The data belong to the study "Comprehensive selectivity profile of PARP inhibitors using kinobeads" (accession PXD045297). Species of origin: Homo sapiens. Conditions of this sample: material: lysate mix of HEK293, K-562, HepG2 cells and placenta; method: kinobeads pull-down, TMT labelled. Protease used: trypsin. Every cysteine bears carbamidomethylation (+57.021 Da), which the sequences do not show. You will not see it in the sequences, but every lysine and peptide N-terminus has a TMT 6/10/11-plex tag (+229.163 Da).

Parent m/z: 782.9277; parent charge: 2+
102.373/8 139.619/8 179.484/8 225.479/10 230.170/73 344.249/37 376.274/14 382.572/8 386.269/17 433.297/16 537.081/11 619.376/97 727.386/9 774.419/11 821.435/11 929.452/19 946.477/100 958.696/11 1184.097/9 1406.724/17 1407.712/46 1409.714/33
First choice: RQTESDWGK
Match confidence: almost certain, 99%
Elemental formula: C62[13C]8H111N17[15N]2O21 | Calculated monoisotopic mass: 1563.8411 Da | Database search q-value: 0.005 | Protein match: Cyclin-dependent kinase 12 (CDK12, Q9NYV4) | Species: Homo sapiens | Observed mass: 1563.841 Da
Assigned peaks:
- 230.170: tag ion
- 376.274: y1
- 386.269: b1
- 433.297: y2
- 619.376: y3
- 727.386: b4-NH3
- 774.419: precursor-NH3^2
- 821.435: y5
- 929.452: b6-NH3
- 946.477: b6